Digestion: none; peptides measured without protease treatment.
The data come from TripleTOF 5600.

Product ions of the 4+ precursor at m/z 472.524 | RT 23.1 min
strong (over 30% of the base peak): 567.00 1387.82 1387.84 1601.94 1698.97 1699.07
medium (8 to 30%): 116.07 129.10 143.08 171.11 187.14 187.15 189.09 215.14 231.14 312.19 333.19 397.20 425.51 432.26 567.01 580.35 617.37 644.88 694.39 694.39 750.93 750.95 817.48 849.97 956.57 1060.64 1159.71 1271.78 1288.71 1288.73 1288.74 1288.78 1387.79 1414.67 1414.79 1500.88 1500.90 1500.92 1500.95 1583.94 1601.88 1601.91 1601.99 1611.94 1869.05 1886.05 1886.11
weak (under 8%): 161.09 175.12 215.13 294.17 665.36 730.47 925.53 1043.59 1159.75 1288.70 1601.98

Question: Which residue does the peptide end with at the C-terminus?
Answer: The residue is arginine (R).

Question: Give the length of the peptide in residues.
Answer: It contains 18 residues.

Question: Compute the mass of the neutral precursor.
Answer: Mass (neutral) 1886.067 Da, computed as (m/z − 1.00728) × 4.

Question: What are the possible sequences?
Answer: STPTLVEVSRSLGKVGTR, near certain

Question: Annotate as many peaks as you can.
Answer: 161.09 a2 | 175.12 y1 | 189.09 b2 | 312.19 PTL internal | 333.19 y3 | 432.26 y4 | 567.00 y16 3+ | 580.35 y11 2+ | 617.37 y6 | 644.88 y12 2+ | 694.39 y13 2+ | 730.47 y7 | 750.95 y14 2+ | 817.48 y8 | 956.57 y9-NH3 | 1043.59 y10-NH3 | 1060.64 y10 | 1159.71 y11 | 1288.73 y12 | 1387.79 y13 | 1500.88 y14 | 1583.94 y15-H2O | 1601.94 y15 | 1611.94 b16 | 1698.97 y16

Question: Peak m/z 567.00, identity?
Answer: The ion y16 3+ accounts for m/z 567.00: the last 16 residues (PTLVEVSRSLGKVGTR), charge 3+.

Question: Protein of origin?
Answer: Albumin (ALB, P02769, Bos taurus), residues 442 to 459.

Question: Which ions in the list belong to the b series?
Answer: b2 and b16.